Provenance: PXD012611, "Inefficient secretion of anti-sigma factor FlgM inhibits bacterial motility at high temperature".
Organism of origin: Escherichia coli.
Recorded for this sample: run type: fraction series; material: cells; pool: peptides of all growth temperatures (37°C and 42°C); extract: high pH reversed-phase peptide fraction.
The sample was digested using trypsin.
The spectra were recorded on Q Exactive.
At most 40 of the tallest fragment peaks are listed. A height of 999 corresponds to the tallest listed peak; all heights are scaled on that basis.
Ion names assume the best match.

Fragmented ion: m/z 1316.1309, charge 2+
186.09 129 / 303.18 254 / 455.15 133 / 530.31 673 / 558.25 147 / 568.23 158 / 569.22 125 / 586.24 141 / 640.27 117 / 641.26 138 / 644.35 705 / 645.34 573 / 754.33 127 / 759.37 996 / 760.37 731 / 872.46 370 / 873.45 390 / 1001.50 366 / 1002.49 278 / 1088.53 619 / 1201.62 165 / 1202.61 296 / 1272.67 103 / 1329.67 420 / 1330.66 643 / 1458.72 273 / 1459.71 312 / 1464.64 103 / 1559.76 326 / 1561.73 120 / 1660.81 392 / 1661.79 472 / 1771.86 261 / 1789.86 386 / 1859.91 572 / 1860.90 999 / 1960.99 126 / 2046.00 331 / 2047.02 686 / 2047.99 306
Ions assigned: 303.18 y2 +QR, 530.31 y4 +NL, 645.34 y5 +N(deam), 759.37 y6 +N, 872.46 y7 +I, 1001.50 y8 +E, 1088.53 y9 +S, 1201.62 y10 +L, 1272.67 y11 +A, 1329.67 y12 +G, 1458.72 y13 +E, 1559.76 y14 +T, 1660.81 y15 +T, 1859.91 y17 +AQ, 2046.00 y19 +SV, 186.09 b2 +NA, 586.24 b6, 1771.86 y16-17, 455.15 b5-18, 568.23 b6-18, 569.22 b6-17, 754.33 b8-18, 558.25 a6, 1860.90 y17 M+1
First choice: NAN(deam)DGISVAQTTEGALSEINN(deam)NLQR
ID confidence: 0.50
Lower-ranked matches: NAN(deam)DGISVAQTTEGALSEIN(deam)NNLQR (0.35); N(deam)ANDGISVAQTTEGALSEINN(deam)NLQR (0.05)
Too few site-determining ions to place the modification firmly.